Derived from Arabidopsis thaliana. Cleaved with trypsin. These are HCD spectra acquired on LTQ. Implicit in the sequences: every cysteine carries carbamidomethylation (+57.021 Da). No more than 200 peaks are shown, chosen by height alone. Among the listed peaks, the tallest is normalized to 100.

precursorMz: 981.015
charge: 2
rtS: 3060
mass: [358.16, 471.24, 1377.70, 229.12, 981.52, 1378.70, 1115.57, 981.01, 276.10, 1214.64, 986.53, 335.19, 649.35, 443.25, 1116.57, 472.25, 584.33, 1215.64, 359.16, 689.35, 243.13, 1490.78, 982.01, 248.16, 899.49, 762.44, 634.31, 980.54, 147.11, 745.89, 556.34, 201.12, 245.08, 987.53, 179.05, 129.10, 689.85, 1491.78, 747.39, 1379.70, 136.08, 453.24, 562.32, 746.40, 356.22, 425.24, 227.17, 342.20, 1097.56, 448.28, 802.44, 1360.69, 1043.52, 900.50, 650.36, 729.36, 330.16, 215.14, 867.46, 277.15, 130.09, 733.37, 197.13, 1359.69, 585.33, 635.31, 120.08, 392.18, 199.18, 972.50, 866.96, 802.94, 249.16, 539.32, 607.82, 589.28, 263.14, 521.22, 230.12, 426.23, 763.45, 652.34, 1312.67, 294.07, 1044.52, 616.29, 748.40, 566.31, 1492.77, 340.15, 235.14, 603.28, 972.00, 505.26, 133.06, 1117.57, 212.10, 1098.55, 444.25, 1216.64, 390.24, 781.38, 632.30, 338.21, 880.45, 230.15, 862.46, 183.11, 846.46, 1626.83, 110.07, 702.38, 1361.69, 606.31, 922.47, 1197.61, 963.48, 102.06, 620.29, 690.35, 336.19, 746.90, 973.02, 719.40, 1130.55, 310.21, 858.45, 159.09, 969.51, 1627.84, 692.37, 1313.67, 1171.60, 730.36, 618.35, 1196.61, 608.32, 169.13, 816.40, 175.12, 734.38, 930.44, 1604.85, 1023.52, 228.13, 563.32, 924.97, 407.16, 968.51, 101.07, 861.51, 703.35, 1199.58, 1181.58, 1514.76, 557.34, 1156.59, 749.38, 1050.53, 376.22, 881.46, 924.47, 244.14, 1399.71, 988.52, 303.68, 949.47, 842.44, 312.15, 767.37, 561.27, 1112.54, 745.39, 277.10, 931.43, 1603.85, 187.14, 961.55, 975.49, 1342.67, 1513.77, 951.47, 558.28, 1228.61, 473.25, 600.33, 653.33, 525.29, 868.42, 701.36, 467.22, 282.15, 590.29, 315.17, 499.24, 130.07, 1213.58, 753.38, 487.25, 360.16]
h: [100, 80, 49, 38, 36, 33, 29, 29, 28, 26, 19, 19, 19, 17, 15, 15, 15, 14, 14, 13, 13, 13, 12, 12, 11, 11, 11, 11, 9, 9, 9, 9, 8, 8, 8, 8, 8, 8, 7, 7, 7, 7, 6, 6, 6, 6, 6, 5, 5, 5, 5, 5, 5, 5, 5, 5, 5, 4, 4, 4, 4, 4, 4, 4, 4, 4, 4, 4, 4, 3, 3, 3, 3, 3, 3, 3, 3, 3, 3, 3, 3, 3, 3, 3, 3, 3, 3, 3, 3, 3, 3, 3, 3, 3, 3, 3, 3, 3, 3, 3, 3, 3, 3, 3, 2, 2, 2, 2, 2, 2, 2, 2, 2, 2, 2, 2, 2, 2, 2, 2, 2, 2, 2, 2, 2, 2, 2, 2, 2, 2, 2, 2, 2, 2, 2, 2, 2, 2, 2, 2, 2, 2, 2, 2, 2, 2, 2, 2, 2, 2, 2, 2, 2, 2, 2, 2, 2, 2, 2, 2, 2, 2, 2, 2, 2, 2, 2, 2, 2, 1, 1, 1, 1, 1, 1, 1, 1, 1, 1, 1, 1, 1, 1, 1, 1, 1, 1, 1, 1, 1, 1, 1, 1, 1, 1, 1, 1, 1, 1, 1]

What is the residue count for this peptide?
Residue count: 17.

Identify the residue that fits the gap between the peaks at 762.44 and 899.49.
They sit 137.05 apart, and that matches histidine (H) (residue mass 137.06).

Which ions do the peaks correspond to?
ion	m/z
y1	147.11
y2	248.16
y3	335.19
y4	448.28
y5	562.32
y6	649.35
y7	762.44
y8	899.49
y9	986.53
y10	1115.57
y10++	558.28
y11	1214.64
y11++	607.82
y12	1377.70
y12++	689.35
y13	1490.78
y13++	745.89
y14++	802.44
y15++	866.96
y16++	924.47
b2	229.12
b3	358.16
b4	471.24
b5	584.33
b6	747.39
b7	846.46
b8	975.49
b10	1199.58
b11	1312.67
b12	1399.71
b14	1626.83
y1-H2O	129.10
y1-NH3	130.09
y2-H2O	230.15
y9-H2O	968.51
y10-H2O	1097.56
y11-NH3	1197.61
y12-H2O	1359.69
y15-NH3++	858.45
b3-H2O	340.15
b4-H2O	453.24
b10-H2O	1181.58
a2	201.12
a3	330.16
a4	443.25
a5	556.34
a10	1171.60
precursor-H2O++	972.00
precursor++	981.01
int(LI-CO)	199.18
int(EL-CO)	215.14
int(LI)	227.17
int(NL)	228.13
int(YV-CO)	235.14
int(EL)	243.13
int(DE)	245.08
int(IY-CO)	249.16
int(YV)	263.14
int(IY)	277.15
int(LSN)	315.17
int(ELI)	356.22
int(IYV)	376.22
int(LIY)	390.24
int(YVE)	392.18
int(ESHL)	467.22
int(IYVE)	505.26
imm E	102.06
imm H	110.07
imm Y	136.08
b2 isotope	230.12
int(EL) isotope	244.14
y3 isotope	336.19
b3 isotope	359.16
b3 2nd isotope	360.16
a4 isotope	444.25
b4 isotope	472.25
b4 2nd isotope	473.25
a5 isotope	557.34
y5 isotope	563.32
b5 isotope	585.33
y11++ isotope	608.32
y6 isotope	650.36
y12++ isotope	689.85
y12++ 2nd isotope	690.35
y13++ isotope	746.40
y13++ 2nd isotope	746.90
b6 isotope	748.40
y14++ isotope	802.94
y15++ isotope	867.46
y8 isotope	900.50
y16++ isotope	924.97
y9-H2O isotope	969.51
precursor-H2O++ isotope	972.50
precursor++ isotope	981.52
y9 isotope	987.53
y10-H2O isotope	1098.55
y10 isotope	1116.57
y10 2nd isotope	1117.57
y11 isotope	1215.64
y11 2nd isotope	1216.64
b11 isotope	1313.67
y12-H2O isotope	1360.69
y12-H2O 2nd isotope	1361.69
y12 isotope	1378.70
y12 2nd isotope	1379.70
y13 isotope	1491.78
b14 isotope	1627.84

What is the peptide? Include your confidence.
LDELIYVESHLSNLSTK - 0.99

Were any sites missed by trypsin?
The peptide contains none.

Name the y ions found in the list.
y1, y2, y3, y4, y5, y6, y7, y8, y9, y10, y11, y12, y13, y14, y15 and y16.

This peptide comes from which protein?
Phosphoribulokinase, chloroplastic (At1g32060, P25697), residues 326 to 342.

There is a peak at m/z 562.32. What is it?
m/z 562.32 is identified as y5, representing the last 5 residues (NLSTK), charge 1+.